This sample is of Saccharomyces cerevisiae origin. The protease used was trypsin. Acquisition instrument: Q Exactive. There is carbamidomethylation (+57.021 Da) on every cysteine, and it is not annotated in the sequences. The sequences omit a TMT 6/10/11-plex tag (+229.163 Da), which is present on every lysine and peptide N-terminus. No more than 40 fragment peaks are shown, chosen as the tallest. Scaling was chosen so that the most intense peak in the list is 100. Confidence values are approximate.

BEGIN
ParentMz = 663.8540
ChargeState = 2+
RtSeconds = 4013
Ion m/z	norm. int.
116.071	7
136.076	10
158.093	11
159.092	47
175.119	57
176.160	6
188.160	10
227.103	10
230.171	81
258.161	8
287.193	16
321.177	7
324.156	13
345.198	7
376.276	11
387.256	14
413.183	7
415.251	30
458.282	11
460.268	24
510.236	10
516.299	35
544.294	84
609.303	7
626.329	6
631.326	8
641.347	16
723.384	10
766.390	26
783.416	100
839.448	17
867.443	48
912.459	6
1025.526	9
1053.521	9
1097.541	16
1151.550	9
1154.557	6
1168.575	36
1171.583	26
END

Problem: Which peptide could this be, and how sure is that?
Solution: GQEPPEWVR
How sure: firm
Lower-ranked matches: n/a

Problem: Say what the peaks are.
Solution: 158.093 = y1-NH3 | 159.092 = W immonium | 175.119 = y1 | 227.103 = internal-EP | 230.171 = intact tag | 287.193 = b1 | 324.156 = internal-EPP | 387.256 = a2 | 413.183 = internal-PEW | 415.251 = b2 | 460.268 = y3 | 510.236 = internal-PPEW | 516.299 = a3 | 544.294 = b3 | 609.303 = internal-PPEWV | 641.347 = b4 | 766.390 = y6-NH3 | 783.416 = y6 | 839.448 = a6 | 867.443 = b6 | 912.459 = y7 | 1025.526 = a7 | 1053.521 = b7

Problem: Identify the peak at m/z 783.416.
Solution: The ion y6 gives the peak at m/z 783.416; it corresponds to the last 6 residues (PPEWVR), charge 1+.

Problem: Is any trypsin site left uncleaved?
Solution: Missed sites: 0.

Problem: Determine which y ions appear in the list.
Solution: y1, y3, y6 and y7.

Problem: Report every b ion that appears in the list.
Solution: b1, b2, b3, b4, b6 and b7.